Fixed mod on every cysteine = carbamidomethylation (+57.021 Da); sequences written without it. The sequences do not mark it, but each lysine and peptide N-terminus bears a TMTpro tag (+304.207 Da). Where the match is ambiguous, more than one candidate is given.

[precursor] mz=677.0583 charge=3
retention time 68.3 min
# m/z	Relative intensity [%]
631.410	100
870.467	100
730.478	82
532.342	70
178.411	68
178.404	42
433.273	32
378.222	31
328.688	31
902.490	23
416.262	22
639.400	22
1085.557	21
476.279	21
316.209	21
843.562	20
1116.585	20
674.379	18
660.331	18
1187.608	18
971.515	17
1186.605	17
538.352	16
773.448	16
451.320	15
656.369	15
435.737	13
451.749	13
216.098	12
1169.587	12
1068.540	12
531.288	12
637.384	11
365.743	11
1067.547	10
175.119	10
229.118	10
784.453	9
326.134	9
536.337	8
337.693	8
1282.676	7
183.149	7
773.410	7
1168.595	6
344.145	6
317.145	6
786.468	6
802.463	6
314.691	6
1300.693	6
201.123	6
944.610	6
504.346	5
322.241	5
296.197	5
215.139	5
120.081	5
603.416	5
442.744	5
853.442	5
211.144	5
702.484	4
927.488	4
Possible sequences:
#1 QVVVLTNTPLEDQLR [99%]
Modifications: only the fixed ones; Formula: C83[13C]7H154N22[15N]2O28; Intensity explained: 57%; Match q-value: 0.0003; Protein: Ubiquitin-like modifier-activating enzyme 1 (UBA1, P22314); Precursor neutral mass: 2028.153 Da; Residues the ladder does not order: Q13-L14
Ion assignments: 175.119 [y1], 183.149 [int(PL-28)], 211.144 [int(PL)], 215.139 [int(LT)], 216.098 [int(TN)], 317.145 [int(TNT)], 416.262 [y3], 433.273 [b1], 435.737 [y7^2+], 504.346 [a2], 531.288 [y4], 532.342 [b2], 603.416 [a3], 631.410 [b3], 660.331 [y5], 702.484 [a4], 730.478 [b4], 773.410 [y6], 843.562 [b5], 853.442 [y7-17], 870.467 [y7], 944.610 [b6], 971.515 [y8], 1067.547 [y9-18], 1068.540 [y9-17], 1085.557 [y9], 1168.595 [y10-18], 1169.587 [y10-17], 1186.605 [y10], 1187.608 [y10 13C]

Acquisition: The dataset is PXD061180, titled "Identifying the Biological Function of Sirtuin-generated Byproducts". Taxonomy: Homo sapiens. Sample details: strain: HCT116; material: cell lysate; extract: soluble fraction after 48-58 °C heat gradient; multiplexed treatments: water control, O-acetyl-ADP-ribose, ADP-ribose, nicotinamide, NAD, AMP (1 mM each). Proteins were digested with trypsin. MS instrument: Orbitrap Fusion Lumos | fragmentation: HCD.